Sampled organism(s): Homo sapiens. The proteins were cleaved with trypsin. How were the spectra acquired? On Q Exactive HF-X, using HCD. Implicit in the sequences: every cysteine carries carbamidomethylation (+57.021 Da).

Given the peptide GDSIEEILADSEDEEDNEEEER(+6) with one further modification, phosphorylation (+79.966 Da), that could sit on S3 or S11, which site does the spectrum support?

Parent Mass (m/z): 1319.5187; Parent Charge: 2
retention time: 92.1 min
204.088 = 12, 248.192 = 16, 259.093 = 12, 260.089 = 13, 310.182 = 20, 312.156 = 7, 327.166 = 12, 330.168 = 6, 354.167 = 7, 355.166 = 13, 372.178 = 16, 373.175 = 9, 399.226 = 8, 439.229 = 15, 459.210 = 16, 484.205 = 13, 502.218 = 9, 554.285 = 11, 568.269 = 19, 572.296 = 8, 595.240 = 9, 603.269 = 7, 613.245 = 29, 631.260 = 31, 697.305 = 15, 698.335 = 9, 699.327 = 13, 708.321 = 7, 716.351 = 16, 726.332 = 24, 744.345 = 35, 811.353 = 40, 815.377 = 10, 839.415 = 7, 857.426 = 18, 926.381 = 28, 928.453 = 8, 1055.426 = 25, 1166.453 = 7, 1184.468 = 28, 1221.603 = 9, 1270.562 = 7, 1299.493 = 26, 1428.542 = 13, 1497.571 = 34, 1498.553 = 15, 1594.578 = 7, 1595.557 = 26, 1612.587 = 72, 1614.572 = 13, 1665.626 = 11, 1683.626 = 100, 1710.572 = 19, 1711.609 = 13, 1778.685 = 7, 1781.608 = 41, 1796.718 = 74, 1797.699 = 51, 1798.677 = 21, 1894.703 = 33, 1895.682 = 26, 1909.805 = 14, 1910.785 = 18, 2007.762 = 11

b7 at 744.345, y14 at 1781.608 and y15 at 1894.703 will fit S11 but will not fit S3. The modified site is S11, giving GDSIEEILADS(ph)EDEEDNEEEER(+6).

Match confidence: 99%
Annotation: y2 at 310.182; y3 at 439.229; y4 at 568.269; y5 at 697.305; y6 at 811.353; y7 at 926.381; y8 at 1055.426; y9 at 1184.468; y10 at 1299.493; y11 at 1428.542; y12 at 1595.557; y13 at 1710.572; y14 at 1781.608; y15 at 1894.703; y16 at 2007.762; b3 at 260.089; b4 at 373.175; b5 at 502.218; b6 at 631.260; b7 at 744.345; b8 at 857.426; b9 at 928.453; y9-H2O at 1166.453; y12-H3PO4 at 1497.571; y13-H3PO4 at 1612.587; y14-H3PO4 at 1683.626; y15-H3PO4 at 1796.718; y16-H3PO4 at 1909.805; b4-H2O at 355.166; b5-H2O at 484.205; b6-H2O at 613.245; b7-H2O at 726.332; b8-H2O at 839.415; a6 at 603.269; a7 at 716.351; EE internal at 259.093; SIE-H2O internal at 312.156; SIE internal at 330.168; IEE-H2O internal at 354.167; IEE internal at 372.178; SIEE internal at 459.210